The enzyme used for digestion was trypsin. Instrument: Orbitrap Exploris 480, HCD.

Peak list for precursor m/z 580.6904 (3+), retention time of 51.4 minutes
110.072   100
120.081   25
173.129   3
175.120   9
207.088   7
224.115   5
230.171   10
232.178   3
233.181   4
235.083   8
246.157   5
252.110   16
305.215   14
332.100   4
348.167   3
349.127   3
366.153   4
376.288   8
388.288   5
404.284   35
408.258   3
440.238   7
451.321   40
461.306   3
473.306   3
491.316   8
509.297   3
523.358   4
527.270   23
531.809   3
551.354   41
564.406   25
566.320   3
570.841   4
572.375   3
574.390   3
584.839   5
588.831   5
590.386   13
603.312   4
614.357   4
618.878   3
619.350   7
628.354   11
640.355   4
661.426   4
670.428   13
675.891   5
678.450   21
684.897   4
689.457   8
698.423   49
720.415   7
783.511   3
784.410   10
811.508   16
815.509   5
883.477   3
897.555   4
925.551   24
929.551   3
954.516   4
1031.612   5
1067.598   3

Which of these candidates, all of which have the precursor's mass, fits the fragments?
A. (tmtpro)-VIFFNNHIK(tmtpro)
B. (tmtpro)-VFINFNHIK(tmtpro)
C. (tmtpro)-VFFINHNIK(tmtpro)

Answer: C
How many b and y ions match? 9 for A, 8 for B and 13 for C.

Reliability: almost certain
Annotation: 110.072 [Imm-H]; 120.081 [Imm-F]; 224.115 [int NH-CO]; 252.110 [int NH]; 305.215 [whole tag]; 366.153 [int NHN]; 376.288 [a1+]; 404.284 [b1+]; 408.258 [y4++]; 451.321 [y1+]; 523.358 [a2+]; 531.809 [b6++]; 551.354 [b2+]; 564.406 [y2+]; 588.831 [b7++]; 661.426 [y3-NH3+]; 670.428 [a3+]; 678.450 [y3+]; 698.423 [b3+]; 783.511 [a4+]; 811.508 [b4+]; 815.509 [y4+]; 897.555 [a5+]; 925.551 [b5+]; 929.551 [y5+]